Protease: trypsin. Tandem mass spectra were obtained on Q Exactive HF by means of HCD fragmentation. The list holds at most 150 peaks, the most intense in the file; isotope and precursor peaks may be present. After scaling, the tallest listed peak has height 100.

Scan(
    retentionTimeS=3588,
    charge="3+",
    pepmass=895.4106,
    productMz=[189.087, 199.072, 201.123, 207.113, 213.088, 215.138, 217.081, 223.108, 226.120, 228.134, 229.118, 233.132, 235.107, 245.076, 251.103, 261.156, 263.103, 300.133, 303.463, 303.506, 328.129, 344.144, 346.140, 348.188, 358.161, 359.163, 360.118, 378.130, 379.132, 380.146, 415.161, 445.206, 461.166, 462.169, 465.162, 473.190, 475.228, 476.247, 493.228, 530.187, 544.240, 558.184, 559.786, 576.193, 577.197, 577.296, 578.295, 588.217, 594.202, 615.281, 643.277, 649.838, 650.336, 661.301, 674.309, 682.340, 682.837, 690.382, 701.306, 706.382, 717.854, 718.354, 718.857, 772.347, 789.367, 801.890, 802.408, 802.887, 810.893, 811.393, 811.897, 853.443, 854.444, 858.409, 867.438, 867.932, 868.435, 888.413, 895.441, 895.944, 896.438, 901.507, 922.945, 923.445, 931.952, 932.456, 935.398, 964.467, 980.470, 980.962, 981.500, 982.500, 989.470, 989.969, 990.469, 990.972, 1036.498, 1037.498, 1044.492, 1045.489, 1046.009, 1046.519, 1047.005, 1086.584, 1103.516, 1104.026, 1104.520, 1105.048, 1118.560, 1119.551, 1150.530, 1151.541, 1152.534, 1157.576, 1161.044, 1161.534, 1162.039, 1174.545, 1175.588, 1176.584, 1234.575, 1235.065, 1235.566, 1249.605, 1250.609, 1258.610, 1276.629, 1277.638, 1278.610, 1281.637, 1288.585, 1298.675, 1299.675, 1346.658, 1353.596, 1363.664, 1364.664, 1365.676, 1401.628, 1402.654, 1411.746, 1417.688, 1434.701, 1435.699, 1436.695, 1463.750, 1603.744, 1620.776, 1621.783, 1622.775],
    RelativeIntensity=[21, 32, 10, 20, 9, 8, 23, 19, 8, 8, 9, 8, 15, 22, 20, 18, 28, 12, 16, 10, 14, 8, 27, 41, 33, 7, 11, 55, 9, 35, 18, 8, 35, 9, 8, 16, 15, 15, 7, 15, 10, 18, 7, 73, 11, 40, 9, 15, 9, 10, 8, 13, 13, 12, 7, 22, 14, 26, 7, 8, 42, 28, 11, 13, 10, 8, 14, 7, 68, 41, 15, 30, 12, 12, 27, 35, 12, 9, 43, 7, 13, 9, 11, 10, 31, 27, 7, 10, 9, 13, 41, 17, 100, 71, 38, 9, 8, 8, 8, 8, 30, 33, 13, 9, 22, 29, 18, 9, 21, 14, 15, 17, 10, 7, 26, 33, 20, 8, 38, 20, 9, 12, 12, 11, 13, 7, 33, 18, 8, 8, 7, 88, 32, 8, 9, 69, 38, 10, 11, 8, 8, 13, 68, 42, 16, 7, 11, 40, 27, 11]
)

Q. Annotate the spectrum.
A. 189.09 a2 | 199.07 b2-H2O | 201.12 int. DI-CO | 207.11 int. SF-CO | 215.14 int. LT | 217.08 b2 | 229.12 int. DI | 235.11 int. SF | 245.08 int. DE | 261.16 y2 | 263.10 int. FD | 344.14 int. DDI | 346.14 b3-H2O | 348.19 y3 | 358.16 int. IDE | 359.16 int. IDE M+1 | 378.13 int. FDD | 379.13 int. FDD M+1 | 461.17 b4-H2O | 462.17 b4-H2O M+1 | 465.16 int. SFDD | 473.19 int. DIDE | 476.25 y4 | 544.24 int. DELW | 559.79 y9²⁺ | 576.19 b5-H2O | 577.20 b5-H2O M+1 | 577.30 y5 | 578.30 y5 M+1 | 594.20 b5 | 682.34 y12²⁺ | 682.84 y12²⁺ M+1 | 690.38 y6 | 717.85 y13²⁺ | 718.35 y13²⁺ M+1 | 718.86 y13²⁺ M+2 | 801.89 y14-H2O²⁺ | 810.89 y14²⁺ | 811.39 y14²⁺ M+1 | 811.90 y14²⁺ M+2 | 853.44 y7 | 854.44 y7 M+1 | 867.44 y15²⁺ | 867.93 y15²⁺ M+1 | 868.44 y15²⁺ M+2 | 922.95 y16-H2O²⁺ | 923.45 y16-H2O²⁺ M+1 | 931.95 y16²⁺ | 932.46 y16²⁺ M+1 | 964.47 y8-NH3 | 980.47 y17-H2O²⁺ | 980.96 y17-NH3²⁺ | 981.50 y8 | 982.50 y8 M+1 | 989.47 y17²⁺ | 989.97 y17²⁺ M+1 | 990.47 y17²⁺ M+2 | 990.97 y17²⁺ M+3 | 1037.50 y18-NH3²⁺ | 1046.01 y18²⁺ | 1046.52 y18²⁺ M+1 | 1103.52 y19²⁺ | 1104.03 y19²⁺ M+1 | 1104.52 y19²⁺ M+2 | 1118.56 y9 | 1157.58 y10-H2O | 1161.04 y20²⁺ | 1175.59 y10 | 1176.58 y10 M+1 | 1234.58 y21²⁺ | 1258.61 y11-H2O | 1276.63 y11 | 1277.64 y11 M+1 | 1363.66 y12 | 1364.66 y12 M+1 | 1365.68 y12 M+2 | 1417.69 y13-NH3 | 1434.70 y13 | 1435.70 y13 M+1 | 1436.70 y13 M+2 | 1603.74 y14-NH3 | 1620.78 y14 | 1621.78 y14 M+1 | 1622.78 y14 M+2

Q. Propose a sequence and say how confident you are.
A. ESFDDIDELWASTGHQYLTQSNK
ID confidence: 99%

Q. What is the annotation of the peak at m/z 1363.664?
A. m/z 1363.664 corresponds to y12, i.e. the last 12 residues (STGHQYLTQSNK), charge 1+.